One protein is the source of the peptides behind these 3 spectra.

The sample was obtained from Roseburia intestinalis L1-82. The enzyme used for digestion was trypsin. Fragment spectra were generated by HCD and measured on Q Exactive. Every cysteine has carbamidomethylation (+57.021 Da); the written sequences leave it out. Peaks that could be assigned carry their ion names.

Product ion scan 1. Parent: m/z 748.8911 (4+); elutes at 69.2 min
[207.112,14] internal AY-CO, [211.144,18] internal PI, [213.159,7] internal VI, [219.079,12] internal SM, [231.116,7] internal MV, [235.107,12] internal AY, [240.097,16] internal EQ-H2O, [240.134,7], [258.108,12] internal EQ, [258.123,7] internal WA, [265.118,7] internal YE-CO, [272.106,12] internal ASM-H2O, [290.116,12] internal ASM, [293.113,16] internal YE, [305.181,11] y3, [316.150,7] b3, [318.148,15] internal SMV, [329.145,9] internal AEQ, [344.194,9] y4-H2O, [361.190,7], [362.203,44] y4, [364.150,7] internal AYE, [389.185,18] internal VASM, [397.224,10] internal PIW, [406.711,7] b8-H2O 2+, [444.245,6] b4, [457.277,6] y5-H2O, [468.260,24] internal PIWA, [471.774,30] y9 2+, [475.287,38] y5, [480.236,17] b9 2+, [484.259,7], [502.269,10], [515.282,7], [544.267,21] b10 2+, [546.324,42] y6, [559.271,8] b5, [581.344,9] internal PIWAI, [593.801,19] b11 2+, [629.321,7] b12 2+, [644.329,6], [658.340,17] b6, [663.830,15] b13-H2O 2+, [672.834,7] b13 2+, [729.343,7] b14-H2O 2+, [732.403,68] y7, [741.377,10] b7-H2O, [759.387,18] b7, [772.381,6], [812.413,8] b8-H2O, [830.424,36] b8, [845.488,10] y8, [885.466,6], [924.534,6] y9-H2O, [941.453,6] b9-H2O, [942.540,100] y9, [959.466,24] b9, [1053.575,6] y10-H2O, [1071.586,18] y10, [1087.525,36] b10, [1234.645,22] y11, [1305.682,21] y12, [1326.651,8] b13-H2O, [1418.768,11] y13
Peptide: SDLKDVTAEQVASMVIAYEPIWAIGTGK (99%)

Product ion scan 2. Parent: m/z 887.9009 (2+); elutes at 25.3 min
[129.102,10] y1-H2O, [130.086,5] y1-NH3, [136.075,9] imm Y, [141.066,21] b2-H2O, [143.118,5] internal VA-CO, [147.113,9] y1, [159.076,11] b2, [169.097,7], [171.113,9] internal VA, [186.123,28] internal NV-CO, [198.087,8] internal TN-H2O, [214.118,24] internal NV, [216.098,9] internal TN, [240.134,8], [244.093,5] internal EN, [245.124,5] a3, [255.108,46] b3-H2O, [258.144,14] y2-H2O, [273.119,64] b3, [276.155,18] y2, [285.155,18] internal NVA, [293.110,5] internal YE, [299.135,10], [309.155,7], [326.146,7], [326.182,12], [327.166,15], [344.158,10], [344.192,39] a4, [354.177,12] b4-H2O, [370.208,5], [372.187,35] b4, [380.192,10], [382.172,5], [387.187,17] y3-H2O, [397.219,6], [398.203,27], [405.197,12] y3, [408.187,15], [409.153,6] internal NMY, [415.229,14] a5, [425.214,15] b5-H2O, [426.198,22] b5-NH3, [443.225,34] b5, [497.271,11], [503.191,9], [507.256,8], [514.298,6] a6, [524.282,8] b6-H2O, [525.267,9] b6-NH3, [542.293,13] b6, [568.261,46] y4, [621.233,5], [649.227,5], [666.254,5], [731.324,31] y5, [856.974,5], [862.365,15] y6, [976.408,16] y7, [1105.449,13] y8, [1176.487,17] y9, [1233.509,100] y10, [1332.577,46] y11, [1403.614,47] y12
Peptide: GTNVAVGAENMYYEEK (99%)

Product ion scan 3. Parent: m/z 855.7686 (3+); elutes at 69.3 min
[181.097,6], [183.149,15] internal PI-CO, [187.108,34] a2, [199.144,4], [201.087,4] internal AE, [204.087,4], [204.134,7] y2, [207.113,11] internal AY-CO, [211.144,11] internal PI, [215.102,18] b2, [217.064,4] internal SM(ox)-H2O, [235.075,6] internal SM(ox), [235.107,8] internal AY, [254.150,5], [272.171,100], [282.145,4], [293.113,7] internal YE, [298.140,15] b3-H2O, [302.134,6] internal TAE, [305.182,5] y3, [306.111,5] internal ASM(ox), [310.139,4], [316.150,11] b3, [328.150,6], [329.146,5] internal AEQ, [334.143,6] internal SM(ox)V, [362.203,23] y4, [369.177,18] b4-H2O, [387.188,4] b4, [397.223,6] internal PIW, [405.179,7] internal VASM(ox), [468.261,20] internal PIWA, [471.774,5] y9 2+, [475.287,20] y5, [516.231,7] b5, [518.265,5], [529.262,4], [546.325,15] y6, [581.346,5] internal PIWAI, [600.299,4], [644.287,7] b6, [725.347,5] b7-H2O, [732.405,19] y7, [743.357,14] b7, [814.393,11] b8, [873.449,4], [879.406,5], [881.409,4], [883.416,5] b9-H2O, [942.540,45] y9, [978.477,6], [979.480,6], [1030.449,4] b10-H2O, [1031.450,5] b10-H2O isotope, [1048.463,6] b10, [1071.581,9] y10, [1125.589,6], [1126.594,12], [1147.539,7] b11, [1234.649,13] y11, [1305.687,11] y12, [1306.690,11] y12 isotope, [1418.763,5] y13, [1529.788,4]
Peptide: DVTAEQVASM(ox)VIAYEPIWAIGTGK (99%)

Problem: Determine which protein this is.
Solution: Triosephosphate isomerase (tpiA, C7GDN1).

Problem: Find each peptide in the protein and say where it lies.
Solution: GTNVAVGAENMYYEEK (56-71), SDLKDVTAEQVASMVIAYEPIWAIGTGK (149-176), DVTAEQVASMVIAYEPIWAIGTGK (153-176).

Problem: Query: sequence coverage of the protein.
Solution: The sequence coverage is 44 of 249 residues, equal to 18%.